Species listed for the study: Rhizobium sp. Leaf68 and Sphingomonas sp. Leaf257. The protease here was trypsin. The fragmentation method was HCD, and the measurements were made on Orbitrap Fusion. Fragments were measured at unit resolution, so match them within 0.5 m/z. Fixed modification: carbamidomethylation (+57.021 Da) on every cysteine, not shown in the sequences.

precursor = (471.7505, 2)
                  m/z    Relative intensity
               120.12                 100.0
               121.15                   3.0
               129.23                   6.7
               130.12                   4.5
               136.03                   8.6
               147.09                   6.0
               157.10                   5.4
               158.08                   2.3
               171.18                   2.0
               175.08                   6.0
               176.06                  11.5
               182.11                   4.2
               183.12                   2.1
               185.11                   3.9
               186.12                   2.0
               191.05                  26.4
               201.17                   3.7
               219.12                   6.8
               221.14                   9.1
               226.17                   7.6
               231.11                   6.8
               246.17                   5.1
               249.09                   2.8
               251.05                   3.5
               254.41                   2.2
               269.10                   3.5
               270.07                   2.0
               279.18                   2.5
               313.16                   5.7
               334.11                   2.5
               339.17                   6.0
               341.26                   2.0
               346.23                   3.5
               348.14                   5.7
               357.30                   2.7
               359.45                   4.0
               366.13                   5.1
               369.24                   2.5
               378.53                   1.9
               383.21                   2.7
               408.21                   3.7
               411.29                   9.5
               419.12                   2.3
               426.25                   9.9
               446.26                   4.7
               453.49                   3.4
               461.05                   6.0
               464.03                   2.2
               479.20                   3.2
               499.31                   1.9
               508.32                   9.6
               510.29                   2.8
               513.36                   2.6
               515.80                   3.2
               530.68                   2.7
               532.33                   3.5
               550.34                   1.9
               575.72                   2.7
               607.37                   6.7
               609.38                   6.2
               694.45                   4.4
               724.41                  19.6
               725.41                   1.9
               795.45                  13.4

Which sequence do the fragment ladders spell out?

Charge 2+ and m/z 471.7505 put the neutral mass of the precursor at 941.486 Da.

Stepping through the y ions from the C-terminus, beginning from water plus a proton (19.018):
y1 147.09: +128.07 = K/Q
y2 246.17: +99.08 = V
y4 446.26: +200.09 = a mass that would fit A + E, or L/I + S, or T + V
y5 609.38: +163.12 = Y
y6 724.41: +115.03 = D
y7 795.45: +71.04 = A
MH+ exceeds the last y ion by 147.04, corresponding to F

b ladder (N-terminus first), start = proton (1.007):
b2 219.12: +218.11 = a mass that would fit A + F, or A + M(+15.99), or M + S
b3 334.11: +114.99 = D

Together the steps give FADY{200.09}V(K/Q), with each open stretch written as its mass.

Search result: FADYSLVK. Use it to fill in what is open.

SL weighs 200.116, for the gap of 200.09.
Its calculated mass is 941.486 Da, and the precursor gives 941.486.

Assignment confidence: confident, 99%
Matched peaks: [(136.03, "imm. Y"), (147.09, "y_1"), (191.05, "a_2"), (201.17, "b_2-H2O"), (219.12, "b_2"), (246.17, "y_2"), (334.11, "b_3"), (341.26, "y_3-H2O"), (446.26, "y_4"), (479.20, "b_4-H2O"), (609.38, "y_5"), (724.41, "y_6"), (725.41, "y_6 isotope"), (795.45, "y_7")]